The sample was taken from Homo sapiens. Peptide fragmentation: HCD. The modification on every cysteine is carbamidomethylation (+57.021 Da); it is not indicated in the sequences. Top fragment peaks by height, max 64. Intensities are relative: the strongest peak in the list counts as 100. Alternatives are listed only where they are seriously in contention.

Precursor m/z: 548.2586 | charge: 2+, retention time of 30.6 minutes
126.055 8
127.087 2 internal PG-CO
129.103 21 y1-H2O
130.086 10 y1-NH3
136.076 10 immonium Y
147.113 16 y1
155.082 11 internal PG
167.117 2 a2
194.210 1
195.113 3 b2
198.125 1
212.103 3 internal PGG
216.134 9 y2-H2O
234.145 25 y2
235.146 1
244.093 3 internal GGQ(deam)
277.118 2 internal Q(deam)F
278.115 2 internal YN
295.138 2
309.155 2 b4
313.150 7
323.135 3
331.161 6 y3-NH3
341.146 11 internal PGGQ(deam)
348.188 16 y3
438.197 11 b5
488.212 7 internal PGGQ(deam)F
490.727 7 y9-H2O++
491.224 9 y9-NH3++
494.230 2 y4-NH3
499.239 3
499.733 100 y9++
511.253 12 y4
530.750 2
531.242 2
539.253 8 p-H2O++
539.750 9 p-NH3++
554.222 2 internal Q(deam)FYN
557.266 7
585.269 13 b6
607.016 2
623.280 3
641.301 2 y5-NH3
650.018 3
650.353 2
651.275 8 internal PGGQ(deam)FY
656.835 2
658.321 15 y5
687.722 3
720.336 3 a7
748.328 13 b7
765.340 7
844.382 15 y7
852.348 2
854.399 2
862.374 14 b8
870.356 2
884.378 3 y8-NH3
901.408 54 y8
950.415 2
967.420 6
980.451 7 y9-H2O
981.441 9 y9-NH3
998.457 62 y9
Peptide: PPGGQ(deam)FYNSK (0.99)
Formula: C50H70N12O16 | Explained intensity: 88% | Source protein: CD2 antigen cytoplasmic tail-binding protein 2 (CD2BP2, O95400) | Location: 324-333 | Precursor neutral mass: 1094.503 Da | Stretches of unproven order: none